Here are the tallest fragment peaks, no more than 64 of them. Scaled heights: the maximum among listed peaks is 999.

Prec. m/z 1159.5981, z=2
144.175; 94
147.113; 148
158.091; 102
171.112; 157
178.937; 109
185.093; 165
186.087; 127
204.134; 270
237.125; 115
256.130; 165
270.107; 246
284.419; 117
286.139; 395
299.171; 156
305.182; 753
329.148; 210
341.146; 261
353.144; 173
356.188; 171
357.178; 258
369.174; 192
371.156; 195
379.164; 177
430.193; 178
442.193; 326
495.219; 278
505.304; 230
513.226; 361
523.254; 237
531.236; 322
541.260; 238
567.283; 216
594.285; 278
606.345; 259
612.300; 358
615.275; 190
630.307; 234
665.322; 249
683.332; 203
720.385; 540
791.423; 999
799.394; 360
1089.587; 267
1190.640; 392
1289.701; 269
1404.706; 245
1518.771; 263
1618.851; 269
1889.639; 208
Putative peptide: VADATTAAVNDVTNALANTSITGK 99%
Chemical formula: C96H164N28O38
Matched intensity: 52%
Bond coverage: 14 of 23
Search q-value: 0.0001
Neutral mass: 2317.182 Da
Order taken from the database: V1-A2, T5-A7, A8-V9, N10-D11, N14-L16, T19-I21
What each peak is: y1 +K (147.113), y2 +G (204.134), y3 +T (305.182), y6 +TSI (606.345), y7 +N (720.385), y8 +A (791.423), y11 +NAL (1089.587), y12 +T (1190.640), y13 +V (1289.701), y15 +ND (1518.771), b2 +VA (171.112), b3 +D (286.139), b4 +A (357.178), b7 +TTA (630.307), b6-H2O (541.260), b7-H2O (612.300), b8-H2O (683.332), internal-NA-CO (158.091), internal-NA (186.087), internal-NAL (299.171), internal-NDVT (430.193)

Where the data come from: Organism(s): Madurella mycetomatis. Sample details: strain: MM55; material: mycelia; treatment: iron limitation; time: 7 days; medium: iron-deplete yeast nitrogen base with glucose and glutamine, pH 6.5; extract: SDS lysate, FASP tryptic digest. The enzyme used for digestion was trypsin. Precursors were fragmented using HCD; instrument: Q Exactive.